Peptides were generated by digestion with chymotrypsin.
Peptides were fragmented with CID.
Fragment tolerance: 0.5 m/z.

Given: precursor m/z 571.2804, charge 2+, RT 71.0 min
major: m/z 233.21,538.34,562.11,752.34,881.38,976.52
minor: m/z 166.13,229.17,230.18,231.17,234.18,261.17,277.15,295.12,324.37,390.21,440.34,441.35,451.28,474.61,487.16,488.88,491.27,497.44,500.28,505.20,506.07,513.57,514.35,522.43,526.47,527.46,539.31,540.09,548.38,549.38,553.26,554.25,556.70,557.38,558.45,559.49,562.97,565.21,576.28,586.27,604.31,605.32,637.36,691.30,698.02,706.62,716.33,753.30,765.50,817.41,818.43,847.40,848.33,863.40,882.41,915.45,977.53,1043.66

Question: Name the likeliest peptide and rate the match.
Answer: FIEDVSREF
ID confidence: very strong, 99%
Not ruled out: -

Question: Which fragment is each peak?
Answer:
166.13: y1
295.12: y2
451.28: y3
538.34: y4
637.36: y5
752.34: y6
881.38: y7
261.17: b2
390.21: b3
505.20: b4
604.31: b5
691.30: b6
847.40: b7
976.52: b8
277.15: y2-H2O
863.40: y7-H2O
487.16: b4-H2O
586.27: b5-H2O
233.21: a2
576.28: a5
488.88: b8 2+ or y8-H2O 2+
562.11: prec-H2O 2+
506.07: b4 isotope
539.31: y4 isotope
605.32: b5 isotope
753.30: y6 isotope
848.33: b7 isotope
882.41: y7 isotope

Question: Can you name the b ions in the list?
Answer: b2, b3, b4, b5, b6, b7 and b8.

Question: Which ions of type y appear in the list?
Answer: y1, y2, y3, y4, y5, y6 and y7.

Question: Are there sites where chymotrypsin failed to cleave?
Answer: n = 1; after F1.

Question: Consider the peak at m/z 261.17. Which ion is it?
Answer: It is b2 at m/z 261.17: the first 2 residues (FI), charge 1+.